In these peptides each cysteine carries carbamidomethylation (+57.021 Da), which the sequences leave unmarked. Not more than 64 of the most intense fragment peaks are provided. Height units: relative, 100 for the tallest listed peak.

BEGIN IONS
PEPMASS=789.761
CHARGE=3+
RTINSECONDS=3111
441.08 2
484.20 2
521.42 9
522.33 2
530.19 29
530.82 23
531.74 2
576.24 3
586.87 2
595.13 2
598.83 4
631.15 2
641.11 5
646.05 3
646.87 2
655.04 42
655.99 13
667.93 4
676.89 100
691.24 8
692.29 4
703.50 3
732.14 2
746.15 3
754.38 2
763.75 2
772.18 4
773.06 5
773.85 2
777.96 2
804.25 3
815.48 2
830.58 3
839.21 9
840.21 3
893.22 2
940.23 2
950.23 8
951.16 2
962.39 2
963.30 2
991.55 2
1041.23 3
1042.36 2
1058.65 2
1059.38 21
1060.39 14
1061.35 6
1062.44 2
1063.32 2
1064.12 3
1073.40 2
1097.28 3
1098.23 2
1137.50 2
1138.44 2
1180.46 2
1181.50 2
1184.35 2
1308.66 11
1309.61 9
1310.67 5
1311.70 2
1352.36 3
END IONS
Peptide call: KIPIGPPPPPSGGLPGTLN(deam)SDQAR - 95%
Modifications: deamidation on N19; Formula: C105H171N29O33; Monoisotopic mass: 2366.2594 Da; Matched intensity: 38%; Backbone bonds with an ion: 7 of 23; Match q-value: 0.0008
Fragment matches:
655.04	b14²⁺
530.19	y10²⁺
1059.38	y10
1060.39	y10 iso1
1308.66	b14
839.21	b18²⁺
1309.61	b14 iso1
691.24	y6
692.29	y6 iso1
1097.28	b23²⁺
804.25	y7
576.24	y5
962.39	y9
1138.44	b12
963.30	y9 iso1

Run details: Digestion was done with trypsin. Fragmentation: CID. Fragment masses are of low resolution, good to about 0.5 m/z.